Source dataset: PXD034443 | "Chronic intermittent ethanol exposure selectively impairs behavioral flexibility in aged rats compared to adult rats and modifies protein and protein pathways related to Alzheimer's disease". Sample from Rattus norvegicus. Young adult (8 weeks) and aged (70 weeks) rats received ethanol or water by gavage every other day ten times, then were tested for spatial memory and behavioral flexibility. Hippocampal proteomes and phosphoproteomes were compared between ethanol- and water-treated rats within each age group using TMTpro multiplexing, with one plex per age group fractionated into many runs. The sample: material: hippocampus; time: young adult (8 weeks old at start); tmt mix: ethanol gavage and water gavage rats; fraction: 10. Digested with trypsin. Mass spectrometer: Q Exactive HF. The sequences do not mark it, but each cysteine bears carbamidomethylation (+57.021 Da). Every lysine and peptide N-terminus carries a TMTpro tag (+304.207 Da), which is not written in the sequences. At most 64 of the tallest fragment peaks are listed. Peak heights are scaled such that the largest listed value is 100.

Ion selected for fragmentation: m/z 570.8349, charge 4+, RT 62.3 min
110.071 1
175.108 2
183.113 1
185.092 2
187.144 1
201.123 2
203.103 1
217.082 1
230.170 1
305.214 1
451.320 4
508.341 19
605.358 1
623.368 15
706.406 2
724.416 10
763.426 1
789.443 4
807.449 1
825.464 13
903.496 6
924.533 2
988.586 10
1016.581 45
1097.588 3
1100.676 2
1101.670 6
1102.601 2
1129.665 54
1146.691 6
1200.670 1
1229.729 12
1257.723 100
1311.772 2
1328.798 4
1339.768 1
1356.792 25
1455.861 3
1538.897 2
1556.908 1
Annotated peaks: 175.108 internal TT-CO | 183.113 internal SL-H2O | 185.092 internal TT-H2O | 201.123 internal SL | 203.103 internal TT | 217.082 internal TD | 305.214 whole tag | 451.320 y1 | 508.341 y2 | 605.358 y3-H2O | 623.368 y3 | 706.406 y4-H2O | 724.416 y4 | 807.449 y5-H2O | 825.464 y5 | 903.496 b6 | 924.533 y6 | 988.586 a7 | 1016.581 b7 | 1101.670 a8 | 1129.665 b8 | 1229.729 a9 | 1257.723 b9 | 1328.798 a10 | 1339.768 b10-NH3 | 1356.792 b10 | 1455.861 b11 | 1538.897 b12-H2O | 1556.908 b12
Candidates, best first: {"RPNSGSLIQVVTTDGK": "almost certain"}
PTMs: only the fixed ones
Elemental formula: C86[13C]14H172N24[15N]4O31
Mass error: +0.5 ppm
Backbone bonds with an ion: 10 of 15
Protein match: Dihydropteridine reductase (Qdpr, P11348)
Location: 218-233
Measured neutral mass: 2279.310 Da
Residues whose order the peaks leave open: R1-S6